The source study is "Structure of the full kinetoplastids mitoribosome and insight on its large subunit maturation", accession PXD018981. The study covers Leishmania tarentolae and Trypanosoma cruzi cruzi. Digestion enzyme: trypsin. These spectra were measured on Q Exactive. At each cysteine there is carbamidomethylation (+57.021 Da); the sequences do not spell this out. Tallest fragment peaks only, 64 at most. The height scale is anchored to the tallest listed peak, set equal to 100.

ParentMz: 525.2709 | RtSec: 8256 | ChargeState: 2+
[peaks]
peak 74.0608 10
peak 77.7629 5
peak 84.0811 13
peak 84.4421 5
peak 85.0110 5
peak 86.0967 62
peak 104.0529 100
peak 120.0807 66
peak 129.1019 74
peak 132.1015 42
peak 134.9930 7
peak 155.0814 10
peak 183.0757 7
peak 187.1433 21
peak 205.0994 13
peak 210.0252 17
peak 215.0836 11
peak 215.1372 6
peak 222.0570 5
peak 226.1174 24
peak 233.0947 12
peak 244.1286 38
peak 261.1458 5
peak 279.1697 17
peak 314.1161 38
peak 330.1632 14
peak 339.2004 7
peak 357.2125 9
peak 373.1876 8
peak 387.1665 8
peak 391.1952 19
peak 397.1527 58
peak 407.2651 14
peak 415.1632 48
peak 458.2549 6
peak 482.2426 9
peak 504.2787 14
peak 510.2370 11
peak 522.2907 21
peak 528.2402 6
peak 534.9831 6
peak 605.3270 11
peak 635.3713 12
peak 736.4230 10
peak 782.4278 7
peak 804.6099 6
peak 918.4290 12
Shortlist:
#1 [-17.0265]-QAMTLDKFL: 99%
Calculated monoisotopic mass: 1048.5263 Da
Error: +0.9 ppm
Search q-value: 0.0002
Measured neutral mass: 1048.527 Da
Order taken from the database: Q1-A2
Fragment ions:
104.0529: imm(M)
120.0807: imm(F)
86.0967: imm(L/I)
397.1527: b4-H2O
415.1632: b4
132.1015: y1
314.1161: b3
244.1286: int(DK)
187.1433: int(TL-CO)
522.2907: y4
391.1952: int(DKF)
279.1697: y2
504.2787: y4-H2O
330.1632: int(TLD)
407.2651: y3
84.0811: imm(K-NH3)
205.0994: int(MT-CO)
635.3713: y5
233.0947: int(MT)
918.4290: b8
510.2370: b5-H2O
215.0836: int(MT-H2O)
736.4230: y6
155.0814: a2
74.0608: imm(T)
357.2125: int(LDK)
387.1665: a4
183.0757: b2
215.1372: int(TL)